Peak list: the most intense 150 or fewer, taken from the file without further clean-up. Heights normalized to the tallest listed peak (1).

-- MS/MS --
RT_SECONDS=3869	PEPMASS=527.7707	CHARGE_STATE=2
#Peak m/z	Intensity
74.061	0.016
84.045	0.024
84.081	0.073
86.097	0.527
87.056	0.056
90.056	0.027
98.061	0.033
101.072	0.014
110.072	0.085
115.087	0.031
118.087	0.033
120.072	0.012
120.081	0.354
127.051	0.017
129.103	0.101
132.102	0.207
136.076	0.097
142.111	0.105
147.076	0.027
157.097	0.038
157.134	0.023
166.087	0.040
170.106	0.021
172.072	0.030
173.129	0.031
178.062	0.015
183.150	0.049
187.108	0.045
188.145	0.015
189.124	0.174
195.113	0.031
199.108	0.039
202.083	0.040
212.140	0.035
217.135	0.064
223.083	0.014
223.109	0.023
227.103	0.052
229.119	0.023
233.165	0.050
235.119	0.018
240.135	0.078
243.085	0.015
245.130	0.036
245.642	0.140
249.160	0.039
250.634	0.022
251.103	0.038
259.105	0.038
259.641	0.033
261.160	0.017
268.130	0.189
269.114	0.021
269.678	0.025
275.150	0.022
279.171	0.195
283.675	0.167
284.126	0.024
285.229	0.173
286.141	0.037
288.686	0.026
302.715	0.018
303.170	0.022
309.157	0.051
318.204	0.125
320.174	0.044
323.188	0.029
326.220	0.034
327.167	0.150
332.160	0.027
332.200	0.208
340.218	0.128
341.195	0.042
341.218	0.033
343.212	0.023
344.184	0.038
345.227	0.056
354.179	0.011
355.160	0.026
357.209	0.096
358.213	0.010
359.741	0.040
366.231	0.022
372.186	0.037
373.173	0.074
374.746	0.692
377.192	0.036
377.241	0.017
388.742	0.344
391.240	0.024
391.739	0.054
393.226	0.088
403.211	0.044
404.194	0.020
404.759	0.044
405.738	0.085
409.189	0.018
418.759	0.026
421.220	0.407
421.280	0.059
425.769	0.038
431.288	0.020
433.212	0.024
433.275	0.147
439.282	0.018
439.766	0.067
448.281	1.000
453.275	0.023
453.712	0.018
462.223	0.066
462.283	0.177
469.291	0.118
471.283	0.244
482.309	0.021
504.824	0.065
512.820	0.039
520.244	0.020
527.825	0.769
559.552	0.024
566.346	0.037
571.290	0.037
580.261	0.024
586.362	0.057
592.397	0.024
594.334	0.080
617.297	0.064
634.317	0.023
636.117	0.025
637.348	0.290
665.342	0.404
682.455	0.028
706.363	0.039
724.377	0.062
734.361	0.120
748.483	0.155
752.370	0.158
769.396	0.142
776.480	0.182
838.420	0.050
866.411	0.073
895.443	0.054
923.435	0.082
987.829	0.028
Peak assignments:
132.102 → y1
189.124 → y2
303.170 → y3
634.317 → y6
320.174 → b2
421.220 → b3
259.641 → b4^2
665.342 → b5
752.370 → b6
866.411 → b7
923.435 → b8
462.223 → b8^2
286.141 → y3-NH3
372.186 → y4-H2O
373.173 → y4-NH3
520.244 → y5-NH3
617.297 → y6-NH3
403.211 → b3-H2O
404.194 → b3-NH3
250.634 → b4-H2O^2
734.361 → b6-H2O
453.712 → b8-NH3^2
393.226 → a3
637.348 → a5
724.377 → a6
838.420 → a7
895.443 → a8
259.105 → internal SNG
332.160 → internal PFS
433.212 → internal TPFS
74.061 → T immonium
86.097 → L/I immonium
87.056 → N immonium
120.081 → F immonium
136.076 → Y immonium
Candidates, best first:
1. RYTPFSNGL (confidence 99%)
Mods: none | Molecular formula: C48H71N13O14 | Calculated monoisotopic mass: 1053.5243 Da | Precursor error: +2.4 ppm | Bond coverage: 7 of 8 | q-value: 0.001 | Protein: GATOR2 complex protein WDR59 (WDR59, Q6PJI9) | Protein positions: 241-249

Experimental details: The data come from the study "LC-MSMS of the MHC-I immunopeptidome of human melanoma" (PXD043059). Organism(s): Homo sapiens. Conditions of this sample: extract: MHC class I immunoprecipitated peptides. Take into account that no protease digestion was applied to these peptides. The instrument was orbitrap.